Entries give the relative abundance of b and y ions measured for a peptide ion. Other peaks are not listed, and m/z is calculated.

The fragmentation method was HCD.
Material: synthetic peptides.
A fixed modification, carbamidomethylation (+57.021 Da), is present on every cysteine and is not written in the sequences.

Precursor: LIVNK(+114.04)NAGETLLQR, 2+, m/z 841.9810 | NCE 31
> 175.119 16 y1
> 227.175 45 b2
> 303.178 20 y2
> 326.244 7 b3
> 416.262 20 y3
> 440.287 4 b4
> 529.346 11 y4
> 622.341 22 y10^2+
> 630.393 24 y5
> 679.363 32 y11^2+
> 682.425 12 b5
> 728.897 32 y12^2+
> 759.436 13 y6
> 785.439 10 y13^2+
> 796.468 4 b6
> 816.457 70 y7
> 867.505 4 b7
> 887.495 58 y8
> 1001.537 100 y9
> 1053.569 2 b9
> 1154.616 1 b10
> 1243.675 25 y10
> 1357.718 33 y11
> 1456.787 17 y12

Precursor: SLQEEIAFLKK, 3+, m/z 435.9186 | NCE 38
> 147.113 48 y1
> 201.123 39 b2
> 268.184 9 y4^2+
> 275.208 100 y2
> 303.702 9 y5^2+
> 329.182 13 b3
> 388.292 57 y3
> 458.225 9 b4
> 535.360 57 y4
> 587.267 4 b5
> 606.397 78 y5
> 719.481 17 y6
> 848.524 13 y7

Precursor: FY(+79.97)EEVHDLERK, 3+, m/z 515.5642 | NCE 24
> 147.113 3 y1
> 273.174 7 y4^2+
> 303.214 7 y2
> 391.105 30 b2
> 399.217 33 y6^2+
> 432.257 8 y3
> 443.163 40 b6^2+
> 448.751 55 y7^2+
> 500.676 46 b7^2+
> 513.272 10 y8^2+
> 520.148 7 b3
> 545.341 22 y4
> 557.218 2 b8^2+
> 577.794 86 y9^2+
> 621.739 8 b9^2+
> 649.191 35 b4
> 660.367 49 y5
> 699.308 100 y10^2+
> 748.259 9 b5
> 797.426 3 y6

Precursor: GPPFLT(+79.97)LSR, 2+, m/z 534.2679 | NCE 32
> 155.081 66 b2
> 175.119 10 y1
> 252.134 11 b3
> 262.151 12 y2
> 375.235 15 y3
> 399.203 7 b4
> 457.231 7 y7^2+
> 505.757 9 y8^2+
> 512.287 7 b5
> 669.333 2 y5
> 913.454 100 y7

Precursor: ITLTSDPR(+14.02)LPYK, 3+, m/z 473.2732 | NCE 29
> 147.113 9 y1
> 215.139 28 b2
> 310.176 1 y2
> 394.245 100 y6^2+
> 407.229 5 y3
> 429.271 2 b4
> 495.274 5 y8^2+
> 520.313 1 y4
> 545.798 28 y9^2+
> 602.340 40 y10^2+
> 631.330 2 b6
> 652.864 32 y11^2+
> 787.482 42 y6
> 902.509 2 y7
> 989.541 6 y8
> 1090.589 9 y9

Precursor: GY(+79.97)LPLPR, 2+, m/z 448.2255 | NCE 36
> 175.119 9 y1
> 241.658 7 y4^2+
> 272.172 28 y2
> 301.058 77 b2
> 385.256 7 y3
> 414.142 6 b3
> 482.309 100 y4
> 595.393 18 y5

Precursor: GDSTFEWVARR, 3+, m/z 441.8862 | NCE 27
> 173.056 13 b2
> 175.119 9 y1
> 251.166 1 y4^2+
> 260.088 2 b3
> 344.206 11 y5^2+
> 402.257 1 y3
> 408.727 15 y6^2+
> 482.262 78 y7^2+
> 532.785 39 y8^2+
> 576.301 100 y9^2+
> 633.815 2 y10^2+
> 687.405 1 y5

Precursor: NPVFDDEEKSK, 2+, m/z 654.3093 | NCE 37
> 147.113 17 y1
> 212.103 47 b2
> 234.145 47 y2
> 311.171 65 b3
> 362.240 44 y3
> 458.240 2 b4
> 491.282 26 y4
> 499.227 7 y8^2+
> 548.761 4 y9^2+
> 597.288 15 y10^2+
> 620.325 24 y5
> 735.352 35 y6
> 817.336 1 b7
> 850.379 50 y7
> 997.447 100 y8
> 1096.516 28 y9
> 1193.568 2 y10